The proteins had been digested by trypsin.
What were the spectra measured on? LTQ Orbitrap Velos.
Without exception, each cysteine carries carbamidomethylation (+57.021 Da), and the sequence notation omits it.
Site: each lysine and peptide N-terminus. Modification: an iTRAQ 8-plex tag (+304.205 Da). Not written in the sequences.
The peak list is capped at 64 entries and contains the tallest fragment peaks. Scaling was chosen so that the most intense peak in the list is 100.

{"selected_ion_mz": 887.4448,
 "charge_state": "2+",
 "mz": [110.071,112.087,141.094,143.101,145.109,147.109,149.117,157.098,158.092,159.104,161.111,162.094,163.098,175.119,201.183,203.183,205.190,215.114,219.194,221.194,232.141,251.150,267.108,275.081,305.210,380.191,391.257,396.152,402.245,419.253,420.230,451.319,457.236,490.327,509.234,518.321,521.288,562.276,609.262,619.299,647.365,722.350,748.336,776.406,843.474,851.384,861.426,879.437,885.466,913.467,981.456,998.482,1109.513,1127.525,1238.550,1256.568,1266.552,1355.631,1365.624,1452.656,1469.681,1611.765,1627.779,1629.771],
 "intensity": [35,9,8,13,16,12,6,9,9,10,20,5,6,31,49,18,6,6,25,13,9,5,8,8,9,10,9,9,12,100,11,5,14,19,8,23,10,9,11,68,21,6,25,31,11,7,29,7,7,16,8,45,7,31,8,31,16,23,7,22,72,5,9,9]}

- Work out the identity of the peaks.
  y1 +R (175.119) | y2 +G (232.141) | y4 +GL (402.245) | y5 +C (562.276) | y6 +G (619.299) | y7 +E (748.336) | y8 +L (861.426) | y9 +H (998.482) | y10 +E (1127.525) | y11 +E (1256.568) | y12 +V (1355.631) | b1 +N (419.253) | b2 +V (518.321) | b3 +E (647.365) | b4 +E (776.406) | b5 +H (913.467) | y1-NH3 (158.092) | y2-NH3 (215.114) | y9-NH3 (981.456) | y10-H2O (1109.513) | y11-H2O (1238.550) | a1 (391.257) | a2 (490.327) | a5 (885.466) | int HL (251.150) | int EH (267.108) | int GCG (275.081) | int EHL (380.191) | int EEH (396.152) | int EEHL (509.234) | imm(H) (110.071) | imm(R-NH3) (112.087) | cleaved tag (305.210)

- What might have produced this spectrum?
  NVEEHLEGCGLGR
Certainty: very high
Next best: none